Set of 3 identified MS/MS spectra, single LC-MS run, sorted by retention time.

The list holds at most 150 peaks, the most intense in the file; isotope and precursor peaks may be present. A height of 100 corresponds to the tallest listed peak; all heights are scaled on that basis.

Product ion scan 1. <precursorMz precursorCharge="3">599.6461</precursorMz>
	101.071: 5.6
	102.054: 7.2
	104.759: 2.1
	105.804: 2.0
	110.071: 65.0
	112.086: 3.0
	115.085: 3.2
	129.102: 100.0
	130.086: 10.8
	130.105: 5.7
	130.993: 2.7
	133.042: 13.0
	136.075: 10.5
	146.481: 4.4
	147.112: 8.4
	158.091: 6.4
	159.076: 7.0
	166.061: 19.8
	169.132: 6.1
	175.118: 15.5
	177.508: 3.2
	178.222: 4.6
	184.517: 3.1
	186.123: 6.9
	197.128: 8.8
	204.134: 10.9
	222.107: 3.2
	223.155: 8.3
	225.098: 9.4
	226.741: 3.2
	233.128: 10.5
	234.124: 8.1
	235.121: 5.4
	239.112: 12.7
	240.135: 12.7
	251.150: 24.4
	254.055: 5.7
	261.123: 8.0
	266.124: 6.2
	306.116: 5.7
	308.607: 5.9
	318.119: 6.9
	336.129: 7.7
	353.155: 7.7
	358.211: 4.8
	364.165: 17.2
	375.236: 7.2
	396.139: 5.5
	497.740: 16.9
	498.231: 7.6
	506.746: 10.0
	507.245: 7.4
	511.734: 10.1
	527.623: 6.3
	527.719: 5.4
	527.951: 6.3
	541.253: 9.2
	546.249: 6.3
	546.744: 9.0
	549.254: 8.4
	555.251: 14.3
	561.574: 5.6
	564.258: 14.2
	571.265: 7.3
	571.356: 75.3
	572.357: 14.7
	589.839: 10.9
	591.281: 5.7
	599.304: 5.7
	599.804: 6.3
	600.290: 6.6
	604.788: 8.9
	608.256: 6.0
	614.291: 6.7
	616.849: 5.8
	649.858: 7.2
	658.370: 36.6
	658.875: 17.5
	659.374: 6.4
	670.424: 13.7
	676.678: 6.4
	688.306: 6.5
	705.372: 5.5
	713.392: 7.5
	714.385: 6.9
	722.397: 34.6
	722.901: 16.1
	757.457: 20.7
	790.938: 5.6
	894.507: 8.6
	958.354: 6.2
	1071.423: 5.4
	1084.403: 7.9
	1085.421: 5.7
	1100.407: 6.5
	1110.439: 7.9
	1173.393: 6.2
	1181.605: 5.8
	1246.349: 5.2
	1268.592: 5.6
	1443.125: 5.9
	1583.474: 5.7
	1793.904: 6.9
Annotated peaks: Imm-Q = 101.07; a1 = 102.05; Imm-H = 110.07; Imm-R-17 = 112.09; y1-17 = 158.09; y1 = 175.12; b3-18 = 336.13; internal-SHQ = 353.16; y3-17 = 358.21; y3 = 375.24; b8-18^2 = 511.73; y13^3 = 527.62; b9-18^2 = 555.25; b9^2 = 564.26; y5 = 571.36; y5 M+1 = 572.36; y10^2 = 589.84; b10-18^2 = 604.79; y11-17^2 = 649.86; y11^2 = 658.37; y11^2 M+1 = 658.88; y11^2 M+2 = 659.37; y6 = 670.42; y12-18^2 = 713.39; y12^2 = 722.40; y12^2 M+1 = 722.90; y7 = 757.46; y13^2 = 790.94; y8 = 894.51
Peptide call: ESHQHRQHSVPVISR (prob. 99%)
Monoisotopic mass: 1795.9190 Da | Residues whose order the peaks leave open: E1-S2, R6-Q7, P11-V12, I13-S14

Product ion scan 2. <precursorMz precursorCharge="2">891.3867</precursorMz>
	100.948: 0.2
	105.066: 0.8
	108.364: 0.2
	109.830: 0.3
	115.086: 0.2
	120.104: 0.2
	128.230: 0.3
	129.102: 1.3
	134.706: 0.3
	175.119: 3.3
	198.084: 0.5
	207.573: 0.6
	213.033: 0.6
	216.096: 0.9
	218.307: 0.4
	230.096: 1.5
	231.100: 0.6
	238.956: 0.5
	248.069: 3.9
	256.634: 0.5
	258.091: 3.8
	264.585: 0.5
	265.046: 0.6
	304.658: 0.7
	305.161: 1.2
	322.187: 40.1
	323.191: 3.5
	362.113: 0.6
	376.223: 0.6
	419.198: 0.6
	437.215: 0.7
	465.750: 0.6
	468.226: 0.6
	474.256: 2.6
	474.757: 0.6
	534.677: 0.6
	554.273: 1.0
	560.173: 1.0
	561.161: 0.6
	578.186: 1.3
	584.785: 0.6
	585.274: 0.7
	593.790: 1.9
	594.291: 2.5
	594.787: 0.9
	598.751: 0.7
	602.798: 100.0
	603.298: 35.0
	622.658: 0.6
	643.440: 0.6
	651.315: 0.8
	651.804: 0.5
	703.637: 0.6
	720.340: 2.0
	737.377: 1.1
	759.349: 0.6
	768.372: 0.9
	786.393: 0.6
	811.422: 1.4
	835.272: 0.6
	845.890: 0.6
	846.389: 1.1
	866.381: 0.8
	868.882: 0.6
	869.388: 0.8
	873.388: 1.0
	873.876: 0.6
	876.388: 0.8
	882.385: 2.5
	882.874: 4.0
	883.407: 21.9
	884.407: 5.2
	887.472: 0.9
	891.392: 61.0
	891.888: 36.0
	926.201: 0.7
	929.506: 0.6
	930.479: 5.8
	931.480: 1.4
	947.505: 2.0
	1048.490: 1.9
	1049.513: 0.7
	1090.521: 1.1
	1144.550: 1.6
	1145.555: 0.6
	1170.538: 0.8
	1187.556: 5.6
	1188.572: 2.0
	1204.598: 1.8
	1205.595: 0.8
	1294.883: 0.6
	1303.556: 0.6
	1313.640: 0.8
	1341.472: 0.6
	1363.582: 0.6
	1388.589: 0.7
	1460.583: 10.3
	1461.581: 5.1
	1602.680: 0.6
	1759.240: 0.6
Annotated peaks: y1 = 175.12; internal-NT = 216.10; internal-PC[Carbamidomethyl]-28 = 230.10; internal-PC[Carbamidomethyl]-28 M+1 = 231.10; b2 = 248.07; internal-PC[Carbamidomethyl] = 258.09; y2-17 = 305.16; y2 = 322.19; y2 M+1 = 323.19; b3 = 362.11; y3 = 437.22; internal-PC[Carbamidomethyl]PL = 468.23; y8^2 = 474.26; y8^2 M+1 = 474.76; y9^2 = 554.27; b5-18 = 560.17; b5-17 = 561.16; b5 = 578.19; y10-18^2 = 593.79; y10-18^2 M+1 = 594.29; y10-18^2 M+2 = 594.79; y10^2 = 602.80; y10^2 M+1 = 603.30; y11-17^2 = 651.80; y6-17 = 720.34; y13-17^2 = 759.35; b7 = 835.27; precursor-18^2 = 882.39; precursor-17^2 = 882.87; precursor^2 = 891.39; precursor^2 M+1 = 891.89; y8-17 = 930.48; y8-17 M+1 = 931.48; y8 = 947.51; y10-17 = 1187.56; y10 = 1204.60; y10 M+1 = 1205.60; b13 = 1460.58; b13 M+1 = 1461.58
Peptide call: SC[Carbamidomethyl]NTDPC[Carbamidomethyl]PLGSRDFR (prob. 90%)
Monoisotopic mass: 1780.7621 Da | Residues whose order the peaks leave open: S1-C2, T4-D5, P8-R12

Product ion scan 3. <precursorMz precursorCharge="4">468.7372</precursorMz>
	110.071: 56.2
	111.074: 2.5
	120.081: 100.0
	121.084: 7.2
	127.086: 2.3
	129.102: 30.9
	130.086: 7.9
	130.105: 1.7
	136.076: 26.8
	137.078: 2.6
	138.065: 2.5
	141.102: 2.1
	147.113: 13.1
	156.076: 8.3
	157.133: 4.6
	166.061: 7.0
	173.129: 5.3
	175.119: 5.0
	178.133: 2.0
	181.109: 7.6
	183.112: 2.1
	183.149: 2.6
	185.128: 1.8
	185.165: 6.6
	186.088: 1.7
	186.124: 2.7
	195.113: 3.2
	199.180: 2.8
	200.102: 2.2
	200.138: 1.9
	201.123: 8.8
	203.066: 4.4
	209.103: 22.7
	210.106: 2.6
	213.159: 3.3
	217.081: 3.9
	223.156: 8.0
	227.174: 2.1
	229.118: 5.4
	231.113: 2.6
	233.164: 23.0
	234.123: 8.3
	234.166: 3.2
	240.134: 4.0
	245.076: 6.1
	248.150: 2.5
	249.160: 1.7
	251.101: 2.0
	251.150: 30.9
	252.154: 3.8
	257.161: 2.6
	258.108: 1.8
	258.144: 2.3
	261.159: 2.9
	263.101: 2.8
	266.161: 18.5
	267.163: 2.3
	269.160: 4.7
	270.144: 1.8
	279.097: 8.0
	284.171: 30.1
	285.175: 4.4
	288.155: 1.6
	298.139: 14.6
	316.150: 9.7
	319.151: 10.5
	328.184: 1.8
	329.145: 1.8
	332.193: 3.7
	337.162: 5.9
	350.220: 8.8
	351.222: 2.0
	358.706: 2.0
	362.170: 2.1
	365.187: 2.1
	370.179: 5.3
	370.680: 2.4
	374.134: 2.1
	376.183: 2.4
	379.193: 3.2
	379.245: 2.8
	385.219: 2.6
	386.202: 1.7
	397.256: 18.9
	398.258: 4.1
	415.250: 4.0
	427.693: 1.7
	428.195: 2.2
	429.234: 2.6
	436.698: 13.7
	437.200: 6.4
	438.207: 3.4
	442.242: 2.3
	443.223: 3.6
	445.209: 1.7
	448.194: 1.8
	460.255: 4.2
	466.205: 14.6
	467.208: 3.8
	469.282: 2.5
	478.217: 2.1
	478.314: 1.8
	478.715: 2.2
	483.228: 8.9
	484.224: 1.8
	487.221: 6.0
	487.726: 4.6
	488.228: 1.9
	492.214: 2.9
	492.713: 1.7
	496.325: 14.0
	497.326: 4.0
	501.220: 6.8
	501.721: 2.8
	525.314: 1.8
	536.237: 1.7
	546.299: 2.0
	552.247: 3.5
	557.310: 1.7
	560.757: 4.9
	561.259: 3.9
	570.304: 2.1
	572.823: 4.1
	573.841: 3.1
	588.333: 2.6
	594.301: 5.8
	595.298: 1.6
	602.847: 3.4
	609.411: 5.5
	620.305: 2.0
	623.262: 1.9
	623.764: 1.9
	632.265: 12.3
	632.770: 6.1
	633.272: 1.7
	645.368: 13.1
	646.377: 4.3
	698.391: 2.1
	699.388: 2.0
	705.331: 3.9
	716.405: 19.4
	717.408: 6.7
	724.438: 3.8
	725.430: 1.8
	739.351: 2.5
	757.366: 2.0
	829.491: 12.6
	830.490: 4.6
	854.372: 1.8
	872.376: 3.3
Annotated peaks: Imm-H = 110.07; Imm-H M+1 = 111.07; Imm-F = 120.08; Imm-F M+1 = 121.08; y1-18 = 129.10; y1-17 = 130.09; y1-18 M+1 = 130.11; Imm-Y = 136.08; Imm-Y M+1 = 137.08; y1 = 147.11; a2 = 181.11; internal-LV-28 = 185.17; internal-AQ = 200.10; internal-DL-28 = 201.12; b2 = 209.10; b2 M+1 = 210.11; internal-LV = 213.16; internal-DE-28 = 217.08; internal-LH-28 = 223.16; internal-DL = 229.12; internal-EK-18 = 240.13; internal-DE = 245.08; internal-YD-28 = 251.10; internal-LH = 251.15; internal-LH M+1 = 252.15; internal-QE = 258.11; internal-EK = 258.14; internal-FD = 263.10; y2-18 = 266.16; y2-18 M+1 = 267.16; internal-YD = 279.10; y2 = 284.17; y2 M+1 = 285.18; b3-18 = 319.15; internal-DLV = 328.18; internal-AQE = 329.15; b3 = 337.16; internal-VLH = 350.22; internal-VLH M+1 = 351.22; b6-18^2 = 370.18; b6-18^2 M+1 = 370.68; y3-18 = 379.25; internal-QEK = 386.20; y3 = 397.26; y3 M+1 = 398.26; b7-18^2 = 427.69; b7^2 = 436.70; b7^2 M+1 = 437.20; a4 = 438.21; b4-18 = 448.19; b4 = 466.21; b4 M+1 = 467.21; y4-18 = 478.31; b8-18^2 = 492.21; b8-18^2 M+1 = 492.71; y4 = 496.33; y4 M+1 = 497.33; b8^2 = 501.22; b8^2 M+1 = 501.72; internal-EKYD = 536.24; b5 = 594.30; y5 = 609.41; b10-18^2 = 623.26; b10-18^2 M+1 = 623.76; b10^2 = 632.27; b10^2 M+1 = 632.77; b10^2 M+2 = 633.27; y6 = 724.44; b6-18 = 739.35; b6 = 757.37; b7-18 = 854.37
Peptide call: HAQEKYDEFDLVLHK (prob. 99%)
Monoisotopic mass: 1870.9214 Da | Residues whose order the peaks leave open: H1-A2

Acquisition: Sample conditions: run type: standard. Dissociation method: HCD. No biological sample was used; the peptides were synthesised.